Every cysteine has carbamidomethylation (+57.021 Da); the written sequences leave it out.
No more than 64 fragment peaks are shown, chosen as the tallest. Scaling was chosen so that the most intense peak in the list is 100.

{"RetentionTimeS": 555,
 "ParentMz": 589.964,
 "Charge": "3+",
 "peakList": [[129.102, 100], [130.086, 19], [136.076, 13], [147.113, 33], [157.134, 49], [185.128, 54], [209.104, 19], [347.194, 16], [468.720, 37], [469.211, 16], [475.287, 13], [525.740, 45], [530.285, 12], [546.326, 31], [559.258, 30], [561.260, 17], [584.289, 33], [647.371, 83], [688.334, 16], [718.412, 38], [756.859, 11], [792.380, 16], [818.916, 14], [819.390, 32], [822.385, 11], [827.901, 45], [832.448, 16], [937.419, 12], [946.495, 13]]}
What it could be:
1. IAAHHYENNATAKAEK (0.99)
PTMs: none | Bonds covered: 13 of 15 | Protein match: glutathione transferase (100117248, A0A7M7H2A7) | Position in protein: 102-117 | Observed mass: 1766.870 Da | Stretches of unproven order: Y6-E7, A14-E15
Matched peaks: 129.102 (y1-H2O), 130.086 (y1-NH3), 136.076 (immonium Y), 147.113 (y1), 157.134 (a2), 185.128 (b2), 209.104 (internal AH), 347.194 (y3), 468.720 (b8++), 475.287 (y4), 525.740 (b9++), 530.285 (b5), 546.326 (y5), 561.260 (b10++), 584.289 (precursor-NH3+++), 647.371 (y6), 688.334 (y12++), 718.412 (y7), 756.859 (y13++), 792.380 (y14++), 819.390 (y15-NH3++), 822.385 (b7), 827.901 (y15++), 832.448 (y8), 946.495 (y9)

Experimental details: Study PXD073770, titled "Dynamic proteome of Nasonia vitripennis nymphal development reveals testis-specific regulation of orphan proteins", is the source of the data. This one is from Nasonia vitripennis. Cleaved with trypsin. Note that the instrument was Q Exactive HF.